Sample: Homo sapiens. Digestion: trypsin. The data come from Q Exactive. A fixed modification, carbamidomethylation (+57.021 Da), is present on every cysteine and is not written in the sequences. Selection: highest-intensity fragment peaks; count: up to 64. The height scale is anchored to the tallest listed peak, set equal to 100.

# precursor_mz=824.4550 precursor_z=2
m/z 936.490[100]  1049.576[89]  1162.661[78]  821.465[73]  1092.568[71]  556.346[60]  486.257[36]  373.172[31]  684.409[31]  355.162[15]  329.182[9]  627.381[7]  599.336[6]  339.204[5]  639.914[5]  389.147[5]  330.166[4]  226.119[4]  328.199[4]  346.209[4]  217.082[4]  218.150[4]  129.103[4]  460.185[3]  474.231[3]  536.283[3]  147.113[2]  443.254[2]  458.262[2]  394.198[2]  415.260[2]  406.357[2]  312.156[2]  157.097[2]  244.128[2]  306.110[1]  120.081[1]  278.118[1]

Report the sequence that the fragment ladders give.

Since the precursor at m/z 824.4550 has charge 2+, its neutral mass is 1646.895 Da.

y-ion ladder, read starting at the C-terminus, from H2O plus a proton (19.018):
y1 147.113: +128.095 = K
y2 218.150: +71.037 = A
y3 346.209: +128.059 = Q
y5 556.346: +210.137 = a mass that would fit L/I + P
y6 627.381: +71.035 = A
y7 684.409: +57.028 = G
y8 821.465: +137.056 = H
y9 936.490: +115.025 = D
y10 1049.576: +113.086 = L/I
y11 1162.661: +113.085 = L/I
Going from the last y ion to the whole peptide (MH+): 485.24 = residues not identified by this step

b-ion series, N-terminus onward, starting at 1.007 (a proton):
b ion 157.097: +156.090 = a mass that would fit R, or G + V
b ion 244.128: +87.031 = S
b ion 373.172: +129.044 = E
b ion 486.257: +113.085 = L/I
b ion 599.336: +113.079 = L/I
b ion 1092.568: +493.232 = residues not identified by this step

That gives [156.090 Da]SELLLDHGA[210.137 Da]QAK; these steps do not settle the rest. Each L may be isoleucine.

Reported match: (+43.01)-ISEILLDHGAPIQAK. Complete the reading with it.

156.090 = (+43.01)-I (calculated 156.090)
210.137 = PI (calculated 210.137)
Whole peptide: calculated 1646.899 Da, measured 1646.895.

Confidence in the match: 0.90
Labelled peaks: 147.11 -> y1; 218.15 -> y2; 346.21 -> y3; 556.35 -> y5; 627.38 -> y6; 684.41 -> y7; 821.47 -> y8; 936.49 -> y9; 1049.58 -> y10; 1162.66 -> y11; 157.10 -> b1; 244.13 -> b2; 373.17 -> b3; 486.26 -> b4; 599.34 -> b5; 1092.57 -> b10; 328.20 -> y3-H2O; 329.18 -> y3-NH3; 226.12 -> b2-H2O; 355.16 -> b3-H2O; 129.10 -> a1; 458.26 -> a4; 217.08 -> SE internal; 312.16 -> SEI-H2O internal; 330.17 -> SEI internal; 339.20 -> PIQ internal; 443.25 -> SEIL internal